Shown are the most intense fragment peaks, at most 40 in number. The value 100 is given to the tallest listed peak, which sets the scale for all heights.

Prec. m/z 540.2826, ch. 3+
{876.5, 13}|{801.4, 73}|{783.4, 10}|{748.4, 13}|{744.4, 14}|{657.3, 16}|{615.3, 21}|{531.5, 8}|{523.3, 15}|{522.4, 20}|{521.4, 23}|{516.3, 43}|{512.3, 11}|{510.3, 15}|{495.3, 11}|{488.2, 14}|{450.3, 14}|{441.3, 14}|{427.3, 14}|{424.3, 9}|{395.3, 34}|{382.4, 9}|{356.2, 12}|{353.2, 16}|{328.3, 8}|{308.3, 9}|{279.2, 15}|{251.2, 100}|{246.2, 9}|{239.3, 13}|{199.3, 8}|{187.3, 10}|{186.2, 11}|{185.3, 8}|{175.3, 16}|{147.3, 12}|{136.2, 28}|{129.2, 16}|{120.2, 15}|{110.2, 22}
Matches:
#1 HTNYVQGANIAGFVK [almost certain, 99%]
Mods: none | Molecular formula: C73H111N21O21 | Bonds covered: 10 of 14 | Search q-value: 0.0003
Peak labels:
{876.5, 13} y9+|{801.4, 73} ?|{783.4, 10} ?|{748.4, 13} y7+|{744.4, 14} ?|{657.3, 16} ?|{615.3, 21} b5+|{531.5, 8} ?|{523.3, 15} ?|{522.4, 20} ?|{521.4, 23} y5+|{516.3, 43} b4+|{512.3, 11} ?|{510.3, 15} ?|{495.3, 11} ?|{488.2, 14} a4+|{450.3, 14} y4+|{441.3, 14} ?|{427.3, 14} b8-H2O++|{424.3, 9} ?|{395.3, 34} ?|{382.4, 9} ?|{356.2, 12} ?|{353.2, 16} b3+|{328.3, 8} ?|{308.3, 9} b5++|{279.2, 15} ?|{251.2, 100} ?|{246.2, 9} y2+|{239.3, 13} b2+|{199.3, 8} ?|{187.3, 10} ?|{186.2, 11} ?|{185.3, 8} ?|{175.3, 16} ?|{147.3, 12} y1+|{136.2, 28} Imm-Y|{129.2, 16} ?|{120.2, 15} ?|{110.2, 22} ?

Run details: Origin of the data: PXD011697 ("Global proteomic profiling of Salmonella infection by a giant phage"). Conditions of this sample: organism: Salmonella enterica serovar Typhimurium; material: cells; medium: M9CA medium with glucose. Digestion of the proteins employed trypsin. The instrument in this experiment was Orbitrap Fusion Lumos. Expect fragment mass errors of up to 0.5 m/z.